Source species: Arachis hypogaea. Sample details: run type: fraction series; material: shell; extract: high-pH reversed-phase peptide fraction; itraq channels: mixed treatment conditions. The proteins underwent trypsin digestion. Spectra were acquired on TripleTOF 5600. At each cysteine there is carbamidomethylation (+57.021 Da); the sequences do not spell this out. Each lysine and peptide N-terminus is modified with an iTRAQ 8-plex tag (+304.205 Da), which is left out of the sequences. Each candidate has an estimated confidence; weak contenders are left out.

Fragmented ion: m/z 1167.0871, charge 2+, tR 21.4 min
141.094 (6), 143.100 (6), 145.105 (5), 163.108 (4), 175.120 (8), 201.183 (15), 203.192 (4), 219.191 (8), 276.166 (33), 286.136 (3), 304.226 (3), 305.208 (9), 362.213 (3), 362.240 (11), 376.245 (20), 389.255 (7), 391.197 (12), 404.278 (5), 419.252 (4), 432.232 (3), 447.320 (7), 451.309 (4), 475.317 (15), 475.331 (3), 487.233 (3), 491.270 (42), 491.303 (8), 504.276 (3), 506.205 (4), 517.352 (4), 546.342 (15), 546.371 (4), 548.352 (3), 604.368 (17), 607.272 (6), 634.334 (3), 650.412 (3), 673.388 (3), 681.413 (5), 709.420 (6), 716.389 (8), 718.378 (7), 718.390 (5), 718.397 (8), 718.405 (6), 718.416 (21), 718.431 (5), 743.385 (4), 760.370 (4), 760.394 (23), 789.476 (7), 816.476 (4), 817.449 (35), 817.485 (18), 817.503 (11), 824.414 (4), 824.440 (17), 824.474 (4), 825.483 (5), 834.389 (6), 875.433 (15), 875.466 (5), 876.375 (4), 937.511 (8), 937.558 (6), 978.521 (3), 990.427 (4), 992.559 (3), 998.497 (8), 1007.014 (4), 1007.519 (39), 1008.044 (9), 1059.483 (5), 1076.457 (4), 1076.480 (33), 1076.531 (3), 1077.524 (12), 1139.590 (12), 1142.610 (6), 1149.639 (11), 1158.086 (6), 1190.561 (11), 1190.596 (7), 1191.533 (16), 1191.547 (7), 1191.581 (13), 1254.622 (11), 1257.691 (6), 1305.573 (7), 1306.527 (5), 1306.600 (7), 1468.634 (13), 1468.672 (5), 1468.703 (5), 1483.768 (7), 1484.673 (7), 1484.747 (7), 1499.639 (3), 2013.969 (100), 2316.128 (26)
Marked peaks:
175.12  y1
276.17  y2
391.20  y3
607.27  y5
834.39  y7
1076.48  y9
1191.53  y10
1306.53  y11
376.25  b1
491.27  b2
604.37  b3
718.41  b4
817.49  b5
1059.48  y9-NH3
1499.64  y13-NH3
789.48  a5
1158.09  parent-H2O++
Proposed sequence: ADLNVPLDDNQNITDDTR
How sure: 99%
Formula: C89[13C]7H157N28[15N]O38
Mass error: +6.3 ppm
Explained intensity: 25%
Backbone bonds with an ion: 13 of 17
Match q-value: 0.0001
Neutral mass: 2332.160 Da